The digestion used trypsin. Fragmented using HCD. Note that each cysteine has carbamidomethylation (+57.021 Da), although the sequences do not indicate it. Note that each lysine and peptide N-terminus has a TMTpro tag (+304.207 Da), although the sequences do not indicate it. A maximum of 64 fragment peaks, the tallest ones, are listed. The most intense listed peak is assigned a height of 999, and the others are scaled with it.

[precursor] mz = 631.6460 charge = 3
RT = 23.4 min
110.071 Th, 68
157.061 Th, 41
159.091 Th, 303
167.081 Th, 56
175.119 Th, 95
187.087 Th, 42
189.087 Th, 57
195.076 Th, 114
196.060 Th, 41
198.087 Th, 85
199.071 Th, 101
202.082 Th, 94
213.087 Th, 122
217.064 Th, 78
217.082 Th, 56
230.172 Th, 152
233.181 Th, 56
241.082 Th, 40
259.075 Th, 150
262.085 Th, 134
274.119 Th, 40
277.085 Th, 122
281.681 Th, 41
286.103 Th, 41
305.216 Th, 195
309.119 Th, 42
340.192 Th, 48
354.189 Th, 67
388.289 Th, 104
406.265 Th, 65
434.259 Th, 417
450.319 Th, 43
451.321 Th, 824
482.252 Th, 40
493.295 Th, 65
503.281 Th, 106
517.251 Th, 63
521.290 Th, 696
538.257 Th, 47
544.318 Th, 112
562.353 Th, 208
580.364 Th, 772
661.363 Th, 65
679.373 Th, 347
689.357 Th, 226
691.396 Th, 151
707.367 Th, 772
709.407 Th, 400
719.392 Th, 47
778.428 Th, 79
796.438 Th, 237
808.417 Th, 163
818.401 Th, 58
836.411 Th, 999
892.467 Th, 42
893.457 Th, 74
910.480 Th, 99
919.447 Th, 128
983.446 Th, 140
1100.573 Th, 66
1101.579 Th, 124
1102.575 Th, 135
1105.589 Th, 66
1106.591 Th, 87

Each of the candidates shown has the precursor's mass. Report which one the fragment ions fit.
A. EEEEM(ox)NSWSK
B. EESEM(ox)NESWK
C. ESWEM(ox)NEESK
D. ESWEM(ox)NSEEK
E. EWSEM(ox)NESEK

The answer is D, ESWEM(ox)NSEEK. Matching b and y ions: 2 for A, 2 for B, 8 for C, 10 for D and 8 for E.

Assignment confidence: near certain, 99%
Ions assigned:
836.411	b4
451.321	y1
707.367	b3
580.364	y2
521.290	b2
434.259	b1
709.407	y3
679.373	a3
159.091	imm(W)
796.438	y4
689.357	b3-H2O
562.353	y2-H2O
305.216	whole tag
808.417	a4
691.396	y3-H2O
259.075	internal EM(ox)-H2O
983.446	b5
262.085	internal M(ox)N
919.447	b5-CH4SO
277.085	internal EM(ox)
503.281	b2-H2O
199.071	internal SE-H2O
910.480	y5
202.082	internal NS
778.428	y4-H2O
893.457	y5-NH3
406.265	a1
493.295	a2
818.401	b4-H2O
189.087	internal SE-CO
217.082	internal SE
892.467	y5-H2O
281.681	y2-H2O++
274.119	internal SW